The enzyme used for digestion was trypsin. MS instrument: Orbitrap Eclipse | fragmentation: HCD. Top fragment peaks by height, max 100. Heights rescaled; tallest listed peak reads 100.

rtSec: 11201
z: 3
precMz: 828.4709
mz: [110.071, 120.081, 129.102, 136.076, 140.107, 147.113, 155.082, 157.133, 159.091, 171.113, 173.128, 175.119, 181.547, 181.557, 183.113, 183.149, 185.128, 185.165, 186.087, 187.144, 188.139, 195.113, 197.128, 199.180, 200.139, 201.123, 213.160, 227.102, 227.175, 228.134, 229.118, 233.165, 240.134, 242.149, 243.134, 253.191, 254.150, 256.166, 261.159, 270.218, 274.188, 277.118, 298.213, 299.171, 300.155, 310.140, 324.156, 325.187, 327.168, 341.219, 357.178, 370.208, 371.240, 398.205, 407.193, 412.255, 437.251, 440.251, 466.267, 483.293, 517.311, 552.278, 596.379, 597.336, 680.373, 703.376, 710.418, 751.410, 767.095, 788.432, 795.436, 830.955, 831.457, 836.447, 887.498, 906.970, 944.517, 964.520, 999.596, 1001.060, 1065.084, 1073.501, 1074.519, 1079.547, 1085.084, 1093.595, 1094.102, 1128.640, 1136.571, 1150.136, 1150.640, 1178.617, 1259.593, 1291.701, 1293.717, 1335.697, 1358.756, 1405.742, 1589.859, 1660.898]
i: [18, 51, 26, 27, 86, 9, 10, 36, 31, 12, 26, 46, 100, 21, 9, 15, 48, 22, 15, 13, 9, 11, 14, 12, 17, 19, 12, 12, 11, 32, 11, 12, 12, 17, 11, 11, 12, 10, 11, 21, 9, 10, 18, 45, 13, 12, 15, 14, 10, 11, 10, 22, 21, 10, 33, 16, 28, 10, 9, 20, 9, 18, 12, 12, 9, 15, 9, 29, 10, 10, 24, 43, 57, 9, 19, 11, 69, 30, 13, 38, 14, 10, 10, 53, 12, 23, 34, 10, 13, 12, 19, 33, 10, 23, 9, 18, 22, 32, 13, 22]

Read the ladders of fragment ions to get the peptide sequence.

With a charge of 3+, the precursor at m/z 828.4709 amounts to 2482.391 Da as a neutral molecule.

For the y series, read from the C-terminus and start from water plus a proton (19.018):
y1 175.119: +156.101 = R
y2 274.188: +99.069 = V
y3 437.251: +163.063 = Y
y4 552.278: +115.027 = D
y5 680.373: +128.095 = K
y6 751.410: +71.037 = A
y8 964.520: +213.110 = a mass that would fit G + R, or N + V
y9 1079.547: +115.027 = D
y10 1178.617: +99.070 = V
y11 1291.701: +113.084 = L/I
y12 1405.742: +114.041 = N
y(n) 1589.859: +184.117 = a mass that would fit A + L/I
y(n) 1660.898: +71.039 = A
MH+ exceeds the last y ion by 822.50, corresponding to a gap that this step does not resolve

Starting from a proton (1.007), the b series reads from the N-terminus:
b2 185.128: +184.121 = a mass that would fit A + L/I
b3 298.213: +113.085 = L/I
b5 483.293: +185.080 = a mass that would fit A + N, or G + Q
b6 596.379: +113.086 = L/I
b7 710.418: +114.039 = N

From b 710.418, y 1660.898 and the neutral mass: 113.09 = L/I

The steps fix [184.121 Da]L[185.080 Da]LNLA[184.117 Da]NLVD[213.110 Da]AKDYVR, where a mass stands for residues that they leave open. Leu and Ile weigh the same, so both are written L.

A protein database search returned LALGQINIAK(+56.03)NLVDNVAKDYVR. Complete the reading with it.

LA accounts for the 184.121 gap (calc. 184.121).
GQ accounts for the 185.080 gap (calc. 185.080).
K(+56.03) accounts for the 184.117 gap (calc. 184.121).
NV accounts for the 213.110 gap (calc. 213.111).
Calculated mass 2482.391 Da; observed 2482.391 Da.

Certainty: 0.90
Annotated peaks:
136.08,Imm-Y
157.13,a2
175.12,y1
185.13,b2
242.15,int ALG
270.22,a3
274.19,y2
298.21,b3
299.17,int LGQ
341.22,int INI
370.21,int AK(+56.03)N
407.19,int KDY
412.26,int K(+56.03)NL
437.25,y3
466.27,b5-NH3
483.29,b5
552.28,y4
596.38,b6
680.37,y5
703.38,y12++
710.42,b7
751.41,y6
767.10,y20+++
795.44,y13++
830.96,y14++
831.46,y14++ iso1
887.50,y15++
944.52,y16++
964.52,y8
1001.06,y17++
1065.08,y18++
1079.55,y9
1085.08,y19-NH3++
1093.60,y19++
1094.10,y19++ iso1
1150.14,y20++
1150.64,y20++ iso1
1178.62,y10
1291.70,y11
1405.74,y12
1589.86,y13
1660.90,y14